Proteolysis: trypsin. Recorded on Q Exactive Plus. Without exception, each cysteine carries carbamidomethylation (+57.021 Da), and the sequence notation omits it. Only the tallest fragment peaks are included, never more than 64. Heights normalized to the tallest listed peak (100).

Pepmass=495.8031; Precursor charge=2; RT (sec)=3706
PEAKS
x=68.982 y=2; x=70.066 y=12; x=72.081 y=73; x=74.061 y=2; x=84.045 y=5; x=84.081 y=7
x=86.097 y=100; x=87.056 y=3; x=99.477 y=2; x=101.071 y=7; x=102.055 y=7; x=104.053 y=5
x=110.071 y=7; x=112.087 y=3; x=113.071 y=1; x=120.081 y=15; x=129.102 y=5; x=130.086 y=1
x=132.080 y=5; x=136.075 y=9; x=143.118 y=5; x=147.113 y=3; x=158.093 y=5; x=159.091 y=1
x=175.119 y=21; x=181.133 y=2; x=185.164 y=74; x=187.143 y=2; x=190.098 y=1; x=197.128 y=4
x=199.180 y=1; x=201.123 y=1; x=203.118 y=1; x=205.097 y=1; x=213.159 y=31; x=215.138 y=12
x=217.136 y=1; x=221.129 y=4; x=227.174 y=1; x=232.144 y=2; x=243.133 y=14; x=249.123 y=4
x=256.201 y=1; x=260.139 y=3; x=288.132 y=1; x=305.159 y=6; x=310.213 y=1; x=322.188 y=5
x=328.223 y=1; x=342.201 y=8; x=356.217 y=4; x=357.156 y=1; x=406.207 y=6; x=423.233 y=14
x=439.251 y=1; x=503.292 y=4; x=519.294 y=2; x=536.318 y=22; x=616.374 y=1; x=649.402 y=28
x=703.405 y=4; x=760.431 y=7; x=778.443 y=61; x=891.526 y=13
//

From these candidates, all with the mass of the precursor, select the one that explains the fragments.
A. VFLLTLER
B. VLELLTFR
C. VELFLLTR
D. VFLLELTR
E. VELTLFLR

Candidate B. The counts of b and y ions that match are 2 for A, 9 for B, 4 for C, 2 for D and 5 for E.

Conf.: near certain, 99%
Assignments: 72.081 = imm. V; 74.061 = imm. T; 84.045 = imm. E-H2O; 86.097 = imm. L/I; 102.055 = imm. E; 112.087 = imm. R-NH3; 120.081 = imm. F; 158.093 = y1-NH3; 175.119 = y1; 185.164 = a2; 187.143 = internal-LT-CO; 197.128 = internal-LT-H2O; 199.180 = internal-LL-CO; 213.159 = b2; 215.138 = internal-LT; 221.129 = internal-TF-CO; 227.174 = internal-LL; 243.133 = internal-LE; 249.123 = internal-TF; 305.159 = y2-NH3; 310.213 = internal-LLT-H2O; 322.188 = y2; 328.223 = internal-LLT; 342.201 = b3; 356.217 = internal-LEL; 406.207 = y3-NH3; 423.233 = y3; 519.294 = y4-NH3; 536.318 = y4; 649.402 = y5; 760.431 = y6-H2O; 778.443 = y6; 891.526 = y7